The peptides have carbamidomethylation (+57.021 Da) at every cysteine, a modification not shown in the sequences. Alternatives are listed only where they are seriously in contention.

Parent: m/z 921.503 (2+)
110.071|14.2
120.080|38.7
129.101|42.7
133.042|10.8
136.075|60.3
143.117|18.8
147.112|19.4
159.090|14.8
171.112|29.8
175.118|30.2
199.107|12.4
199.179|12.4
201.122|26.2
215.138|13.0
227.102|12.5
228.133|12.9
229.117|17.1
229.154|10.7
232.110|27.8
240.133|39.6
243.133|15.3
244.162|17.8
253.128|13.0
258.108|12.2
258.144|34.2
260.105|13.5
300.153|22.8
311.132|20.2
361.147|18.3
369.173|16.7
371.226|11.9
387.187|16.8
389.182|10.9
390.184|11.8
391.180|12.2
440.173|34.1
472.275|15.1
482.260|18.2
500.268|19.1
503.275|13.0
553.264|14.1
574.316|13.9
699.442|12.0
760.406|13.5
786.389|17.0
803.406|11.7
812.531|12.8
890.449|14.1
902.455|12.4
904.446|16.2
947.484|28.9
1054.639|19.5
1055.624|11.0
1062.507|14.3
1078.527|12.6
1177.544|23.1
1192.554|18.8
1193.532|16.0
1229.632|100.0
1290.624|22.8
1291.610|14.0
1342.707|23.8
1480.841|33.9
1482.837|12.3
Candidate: GSLIELPTEAASVAELNK
Probability correct: 0.90
Modifications: none
Monoisotopic mass: 1840.9782 Da
Share of listed intensity explained: 31%
Bond coverage: 8 of 17
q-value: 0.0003
Interpreted peaks:
110.071|14.2 [unassigned]
120.080|38.7 [unassigned]
129.101|42.7 [y1-H2O]
133.042|10.8 [unassigned]
136.075|60.3 [unassigned]
143.117|18.8 [unassigned]
147.112|19.4 [y1]
159.090|14.8 [unassigned]
171.112|29.8 [unassigned]
175.118|30.2 [unassigned]
199.107|12.4 [unassigned]
199.179|12.4 [unassigned]
201.122|26.2 [unassigned]
215.138|13.0 [unassigned]
227.102|12.5 [unassigned]
228.133|12.9 [unassigned]
229.117|17.1 [unassigned]
229.154|10.7 [unassigned]
232.110|27.8 [unassigned]
240.133|39.6 [b3-H2O]
243.133|15.3 [unassigned]
244.162|17.8 [unassigned]
253.128|13.0 [unassigned]
258.108|12.2 [unassigned]
258.144|34.2 [b3]
260.105|13.5 [unassigned]
300.153|22.8 [internal VAE]
311.132|20.2 [unassigned]
361.147|18.3 [unassigned]
369.173|16.7 [unassigned]
371.226|11.9 [b4]
387.187|16.8 [internal SVAE]
389.182|10.9 [unassigned]
390.184|11.8 [unassigned]
391.180|12.2 [unassigned]
440.173|34.1 [unassigned]
472.275|15.1 [a5]
482.260|18.2 [b5-H2O]
500.268|19.1 [b5]
503.275|13.0 [y4]
553.264|14.1 [unassigned]
574.316|13.9 [y5]
699.442|12.0 [unassigned]
760.406|13.5 [y7]
786.389|17.0 [unassigned]
803.406|11.7 [unassigned]
812.531|12.8 [unassigned]
890.449|14.1 [unassigned]
902.455|12.4 [unassigned]
904.446|16.2 [unassigned]
947.484|28.9 [unassigned]
1054.639|19.5 [unassigned]
1055.624|11.0 [unassigned]
1062.507|14.3 [unassigned]
1078.527|12.6 [unassigned]
1177.544|23.1 [unassigned]
1192.554|18.8 [unassigned]
1193.532|16.0 [unassigned]
1229.632|100.0 [y12]
1290.624|22.8 [unassigned]
1291.610|14.0 [unassigned]
1342.707|23.8 [y13]
1480.841|33.9 [unassigned]
1482.837|12.3 [unassigned]

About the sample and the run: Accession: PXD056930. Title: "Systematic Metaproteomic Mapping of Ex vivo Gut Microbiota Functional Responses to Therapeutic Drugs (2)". Sample conditions: organism: human gut metagenome; material: feces (ex vivo cultured gut microbiota). Proteins were subjected to digestion with trypsin. Mass spectrometer: Orbitrap Exploris 480. Fragmentation method: HCD.